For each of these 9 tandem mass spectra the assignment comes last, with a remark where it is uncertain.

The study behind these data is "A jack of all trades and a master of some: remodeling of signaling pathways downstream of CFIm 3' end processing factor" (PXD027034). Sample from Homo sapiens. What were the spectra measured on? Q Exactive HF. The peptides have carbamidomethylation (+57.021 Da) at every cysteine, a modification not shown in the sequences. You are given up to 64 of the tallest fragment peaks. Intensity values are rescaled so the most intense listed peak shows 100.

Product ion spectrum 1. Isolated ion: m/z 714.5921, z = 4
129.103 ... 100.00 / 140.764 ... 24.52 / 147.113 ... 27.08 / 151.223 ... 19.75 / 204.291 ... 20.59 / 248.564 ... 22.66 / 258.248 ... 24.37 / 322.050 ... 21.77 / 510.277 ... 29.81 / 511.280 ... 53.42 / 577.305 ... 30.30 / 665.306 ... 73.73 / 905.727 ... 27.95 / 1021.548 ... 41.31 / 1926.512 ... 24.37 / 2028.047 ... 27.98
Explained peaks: nothing assigned
Ranked matches: no confident match

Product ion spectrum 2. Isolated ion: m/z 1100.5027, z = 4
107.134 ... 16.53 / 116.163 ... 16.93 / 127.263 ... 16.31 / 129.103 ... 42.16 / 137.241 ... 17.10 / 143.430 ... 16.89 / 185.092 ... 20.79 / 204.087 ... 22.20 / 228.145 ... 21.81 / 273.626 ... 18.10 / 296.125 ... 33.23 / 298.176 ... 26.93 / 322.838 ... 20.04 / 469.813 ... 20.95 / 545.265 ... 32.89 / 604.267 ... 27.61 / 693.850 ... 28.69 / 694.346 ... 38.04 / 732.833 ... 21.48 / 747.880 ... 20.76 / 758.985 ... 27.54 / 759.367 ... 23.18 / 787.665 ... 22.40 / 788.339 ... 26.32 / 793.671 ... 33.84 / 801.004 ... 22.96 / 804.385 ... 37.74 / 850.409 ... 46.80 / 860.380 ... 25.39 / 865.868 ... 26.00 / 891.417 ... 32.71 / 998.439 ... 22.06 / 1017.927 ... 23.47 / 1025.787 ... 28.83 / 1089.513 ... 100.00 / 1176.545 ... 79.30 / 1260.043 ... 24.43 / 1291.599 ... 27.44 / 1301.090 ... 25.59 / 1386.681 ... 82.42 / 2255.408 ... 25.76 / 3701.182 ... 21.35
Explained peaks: nothing assigned
Ranked matches: unidentified

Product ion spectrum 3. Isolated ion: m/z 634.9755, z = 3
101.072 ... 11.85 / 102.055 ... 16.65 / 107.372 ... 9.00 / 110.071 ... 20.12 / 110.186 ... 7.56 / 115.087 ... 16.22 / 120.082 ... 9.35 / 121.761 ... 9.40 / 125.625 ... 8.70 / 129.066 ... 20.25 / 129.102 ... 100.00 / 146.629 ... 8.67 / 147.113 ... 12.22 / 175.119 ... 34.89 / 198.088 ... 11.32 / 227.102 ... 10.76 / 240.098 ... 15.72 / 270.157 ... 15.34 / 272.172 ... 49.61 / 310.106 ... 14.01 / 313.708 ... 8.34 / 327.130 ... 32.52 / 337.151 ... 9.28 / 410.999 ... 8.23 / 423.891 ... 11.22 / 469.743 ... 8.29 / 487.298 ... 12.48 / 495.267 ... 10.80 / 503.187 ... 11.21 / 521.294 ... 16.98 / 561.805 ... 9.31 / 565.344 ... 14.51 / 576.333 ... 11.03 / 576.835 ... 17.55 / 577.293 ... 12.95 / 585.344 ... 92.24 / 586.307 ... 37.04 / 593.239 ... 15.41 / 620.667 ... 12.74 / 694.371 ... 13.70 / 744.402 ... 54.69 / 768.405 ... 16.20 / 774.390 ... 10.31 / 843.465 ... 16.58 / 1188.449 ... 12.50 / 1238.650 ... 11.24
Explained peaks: nothing assigned
Ranked matches: none found

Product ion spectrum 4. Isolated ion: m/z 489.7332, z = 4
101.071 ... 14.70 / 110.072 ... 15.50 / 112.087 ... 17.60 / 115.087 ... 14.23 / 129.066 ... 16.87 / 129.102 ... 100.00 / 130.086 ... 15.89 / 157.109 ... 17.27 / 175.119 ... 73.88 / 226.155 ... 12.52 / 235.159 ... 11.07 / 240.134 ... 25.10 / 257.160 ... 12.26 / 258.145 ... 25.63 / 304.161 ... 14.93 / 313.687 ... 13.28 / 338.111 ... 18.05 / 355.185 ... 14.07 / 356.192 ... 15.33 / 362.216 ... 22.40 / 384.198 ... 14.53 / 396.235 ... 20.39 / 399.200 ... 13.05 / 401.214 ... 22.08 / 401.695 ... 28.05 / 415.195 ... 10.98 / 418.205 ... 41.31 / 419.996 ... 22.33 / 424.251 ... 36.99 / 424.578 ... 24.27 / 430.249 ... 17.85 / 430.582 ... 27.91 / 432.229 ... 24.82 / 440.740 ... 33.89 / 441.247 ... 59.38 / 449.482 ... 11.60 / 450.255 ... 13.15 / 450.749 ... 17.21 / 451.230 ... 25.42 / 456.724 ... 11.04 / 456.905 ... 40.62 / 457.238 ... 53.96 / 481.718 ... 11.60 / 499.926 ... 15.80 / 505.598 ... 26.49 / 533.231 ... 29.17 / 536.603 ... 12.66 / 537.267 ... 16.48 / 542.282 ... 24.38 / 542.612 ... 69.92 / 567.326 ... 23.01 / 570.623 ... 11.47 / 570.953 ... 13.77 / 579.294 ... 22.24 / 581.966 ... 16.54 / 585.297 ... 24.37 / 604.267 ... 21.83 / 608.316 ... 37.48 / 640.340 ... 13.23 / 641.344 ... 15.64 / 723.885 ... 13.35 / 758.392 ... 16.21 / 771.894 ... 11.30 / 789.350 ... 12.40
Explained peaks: nothing assigned
Ranked matches: unidentified

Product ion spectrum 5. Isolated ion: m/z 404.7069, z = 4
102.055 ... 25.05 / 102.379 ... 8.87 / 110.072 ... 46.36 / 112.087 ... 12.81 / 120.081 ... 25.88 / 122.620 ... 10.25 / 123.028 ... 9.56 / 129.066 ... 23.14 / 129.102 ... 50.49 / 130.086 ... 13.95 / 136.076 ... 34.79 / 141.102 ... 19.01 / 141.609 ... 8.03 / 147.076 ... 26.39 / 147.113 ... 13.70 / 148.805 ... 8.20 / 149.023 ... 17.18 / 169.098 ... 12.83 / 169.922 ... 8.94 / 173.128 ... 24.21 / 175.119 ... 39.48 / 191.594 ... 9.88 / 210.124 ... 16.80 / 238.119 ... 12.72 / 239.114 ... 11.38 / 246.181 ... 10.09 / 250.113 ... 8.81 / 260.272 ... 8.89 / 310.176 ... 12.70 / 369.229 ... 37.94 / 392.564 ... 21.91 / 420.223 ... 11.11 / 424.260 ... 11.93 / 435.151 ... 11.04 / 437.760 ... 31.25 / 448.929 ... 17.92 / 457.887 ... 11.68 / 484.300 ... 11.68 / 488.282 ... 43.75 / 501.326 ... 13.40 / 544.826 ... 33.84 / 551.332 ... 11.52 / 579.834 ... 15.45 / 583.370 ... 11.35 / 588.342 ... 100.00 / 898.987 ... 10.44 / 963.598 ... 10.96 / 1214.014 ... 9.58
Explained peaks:
175.119  y1 +R
501.326  y4 +GLR
369.229  y6^2 +HV
437.760  y7^2 +H
488.282  y8^2 +T
544.826  y9^2 +L
588.342  y10^2 +S
392.564  y10^3
484.300  y4-NH3
583.370  y5-NH3
579.834  y10-NH3^2
239.114  internal-TH
110.072  immonium H
112.087  immonium R-NH3
Ranked matches:
1. SS(+79.97)SVSLTHHVGLRR, 45%
2. SSS(+79.97)VSLTHHVGLRR, 25%
3. S(+79.97)SSVSLTHHVGLRR, 25%
Too few site-determining ions to place the modification firmly.

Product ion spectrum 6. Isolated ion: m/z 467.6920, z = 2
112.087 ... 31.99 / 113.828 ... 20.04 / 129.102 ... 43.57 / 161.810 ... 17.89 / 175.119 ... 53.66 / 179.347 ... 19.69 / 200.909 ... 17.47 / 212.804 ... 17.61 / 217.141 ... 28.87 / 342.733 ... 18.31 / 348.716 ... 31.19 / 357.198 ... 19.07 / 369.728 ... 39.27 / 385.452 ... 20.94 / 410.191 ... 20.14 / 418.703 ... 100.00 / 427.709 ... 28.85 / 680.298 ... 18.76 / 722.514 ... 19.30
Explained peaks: nothing assigned
Ranked matches: unassigned

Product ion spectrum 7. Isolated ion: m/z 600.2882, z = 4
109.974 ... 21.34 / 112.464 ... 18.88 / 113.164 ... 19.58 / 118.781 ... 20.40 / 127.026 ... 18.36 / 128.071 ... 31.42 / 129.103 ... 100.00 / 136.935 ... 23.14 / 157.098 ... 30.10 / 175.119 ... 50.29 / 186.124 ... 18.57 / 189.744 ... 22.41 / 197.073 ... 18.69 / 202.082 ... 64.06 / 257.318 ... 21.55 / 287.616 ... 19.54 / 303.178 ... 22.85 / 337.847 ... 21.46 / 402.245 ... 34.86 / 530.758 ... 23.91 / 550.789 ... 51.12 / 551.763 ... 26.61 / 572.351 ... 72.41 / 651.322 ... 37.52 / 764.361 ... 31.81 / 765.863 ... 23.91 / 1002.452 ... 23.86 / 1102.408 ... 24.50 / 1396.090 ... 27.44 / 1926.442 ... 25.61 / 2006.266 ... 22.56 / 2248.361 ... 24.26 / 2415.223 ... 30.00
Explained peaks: nothing assigned
Ranked matches: no confident match

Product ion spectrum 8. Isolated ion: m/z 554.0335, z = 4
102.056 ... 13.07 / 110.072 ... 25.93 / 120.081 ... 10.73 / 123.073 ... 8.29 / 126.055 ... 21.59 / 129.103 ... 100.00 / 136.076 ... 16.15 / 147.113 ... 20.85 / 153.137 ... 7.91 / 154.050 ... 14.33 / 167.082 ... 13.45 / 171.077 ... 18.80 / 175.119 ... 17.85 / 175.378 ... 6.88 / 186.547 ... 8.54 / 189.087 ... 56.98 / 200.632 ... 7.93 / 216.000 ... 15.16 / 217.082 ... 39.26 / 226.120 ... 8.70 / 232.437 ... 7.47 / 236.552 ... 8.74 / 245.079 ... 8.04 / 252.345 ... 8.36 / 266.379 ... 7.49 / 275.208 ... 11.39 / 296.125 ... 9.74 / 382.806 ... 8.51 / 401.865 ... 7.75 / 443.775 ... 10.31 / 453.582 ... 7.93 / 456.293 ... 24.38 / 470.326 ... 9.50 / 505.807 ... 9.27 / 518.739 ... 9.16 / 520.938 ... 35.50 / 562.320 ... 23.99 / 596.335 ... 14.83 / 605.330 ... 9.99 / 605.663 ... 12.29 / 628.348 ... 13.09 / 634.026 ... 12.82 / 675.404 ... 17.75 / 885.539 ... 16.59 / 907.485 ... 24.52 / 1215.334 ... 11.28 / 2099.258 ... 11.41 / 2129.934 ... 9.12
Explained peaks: nothing assigned
Ranked matches: no reliable match

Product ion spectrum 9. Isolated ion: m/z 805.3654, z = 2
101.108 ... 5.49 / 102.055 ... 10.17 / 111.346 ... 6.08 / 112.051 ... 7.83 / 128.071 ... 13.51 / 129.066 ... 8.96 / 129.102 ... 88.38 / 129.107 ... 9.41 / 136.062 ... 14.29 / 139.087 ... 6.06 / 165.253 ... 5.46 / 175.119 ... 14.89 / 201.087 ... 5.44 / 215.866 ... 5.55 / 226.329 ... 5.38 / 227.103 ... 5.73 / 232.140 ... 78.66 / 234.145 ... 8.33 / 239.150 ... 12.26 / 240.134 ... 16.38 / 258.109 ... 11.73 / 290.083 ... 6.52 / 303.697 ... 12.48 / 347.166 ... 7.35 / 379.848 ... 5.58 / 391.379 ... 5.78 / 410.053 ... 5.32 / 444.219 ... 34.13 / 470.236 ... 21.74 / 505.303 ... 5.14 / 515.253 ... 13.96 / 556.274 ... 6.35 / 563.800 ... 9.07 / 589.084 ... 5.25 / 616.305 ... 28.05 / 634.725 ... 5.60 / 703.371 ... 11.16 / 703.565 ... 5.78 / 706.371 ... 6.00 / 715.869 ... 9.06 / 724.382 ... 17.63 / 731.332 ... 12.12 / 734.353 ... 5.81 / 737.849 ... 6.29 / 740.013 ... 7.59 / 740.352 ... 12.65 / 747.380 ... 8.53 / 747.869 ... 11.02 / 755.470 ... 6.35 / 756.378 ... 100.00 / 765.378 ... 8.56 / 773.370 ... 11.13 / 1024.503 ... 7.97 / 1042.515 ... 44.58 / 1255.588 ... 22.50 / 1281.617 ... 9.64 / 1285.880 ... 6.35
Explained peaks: nothing assigned
Ranked matches: no reliable match